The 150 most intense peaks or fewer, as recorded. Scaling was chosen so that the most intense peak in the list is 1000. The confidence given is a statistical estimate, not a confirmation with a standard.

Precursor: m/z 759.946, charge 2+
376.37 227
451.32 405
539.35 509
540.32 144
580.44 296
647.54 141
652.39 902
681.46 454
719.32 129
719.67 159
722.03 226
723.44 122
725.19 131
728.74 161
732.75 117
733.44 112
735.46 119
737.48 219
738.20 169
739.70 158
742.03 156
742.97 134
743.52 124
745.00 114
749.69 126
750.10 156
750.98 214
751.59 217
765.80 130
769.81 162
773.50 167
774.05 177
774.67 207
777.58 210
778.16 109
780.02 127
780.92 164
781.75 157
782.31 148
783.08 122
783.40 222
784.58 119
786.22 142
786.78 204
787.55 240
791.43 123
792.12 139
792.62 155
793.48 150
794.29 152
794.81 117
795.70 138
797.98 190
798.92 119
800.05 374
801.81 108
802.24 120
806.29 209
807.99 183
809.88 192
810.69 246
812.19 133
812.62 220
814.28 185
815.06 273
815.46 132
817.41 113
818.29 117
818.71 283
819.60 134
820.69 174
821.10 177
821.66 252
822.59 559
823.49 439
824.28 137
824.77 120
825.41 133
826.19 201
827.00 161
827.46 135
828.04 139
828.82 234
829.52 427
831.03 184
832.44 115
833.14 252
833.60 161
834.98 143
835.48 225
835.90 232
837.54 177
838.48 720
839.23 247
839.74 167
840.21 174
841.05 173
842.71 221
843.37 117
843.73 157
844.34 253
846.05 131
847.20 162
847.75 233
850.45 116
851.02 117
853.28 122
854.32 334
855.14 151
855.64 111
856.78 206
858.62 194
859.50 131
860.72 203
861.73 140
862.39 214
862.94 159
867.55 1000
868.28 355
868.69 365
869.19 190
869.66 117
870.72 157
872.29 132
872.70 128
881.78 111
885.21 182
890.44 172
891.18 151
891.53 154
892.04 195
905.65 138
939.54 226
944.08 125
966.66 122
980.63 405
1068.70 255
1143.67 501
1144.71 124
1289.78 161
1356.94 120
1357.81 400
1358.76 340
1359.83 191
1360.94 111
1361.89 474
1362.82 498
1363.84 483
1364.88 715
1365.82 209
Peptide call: [TMTpro]-AYIWTEK[TMTpro]
Assignment confidence: high, 99%
Formula: C60[13C]14H113N11[15N]4O18 | Bonds covered: 6 of 6 | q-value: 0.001 | Neutral mass: 1517.877 Da | Order not fixed by the main ion series: none
Peak labels: y1 = 451.32 | y2 = 580.44 | y3 = 681.46 | y4 = 867.55 | y5 = 980.63 | y6 = 1143.67 | b1 = 376.37 | b2 = 539.35 | b3 = 652.39 | b4 = 838.48 | b5 = 939.54 | b6 = 1068.70 | parent-H2O++ = 750.98 | b2 13C = 540.32 | y6 13C = 1144.71

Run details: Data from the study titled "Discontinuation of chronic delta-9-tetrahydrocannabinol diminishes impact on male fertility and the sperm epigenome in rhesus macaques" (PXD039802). Sample organism: Macaca mulatta. Recorded for this sample: run type: fraction series; material: seminal fluid; mixed conditions: pre-THC, moderate THC, heavy THC and post-discontinuation samples plus pooled reference. Cleaved with trypsin. Acquisition instrument: Orbitrap Fusion. Low-resolution MS/MS; allow 0.5 m/z on fragment masses.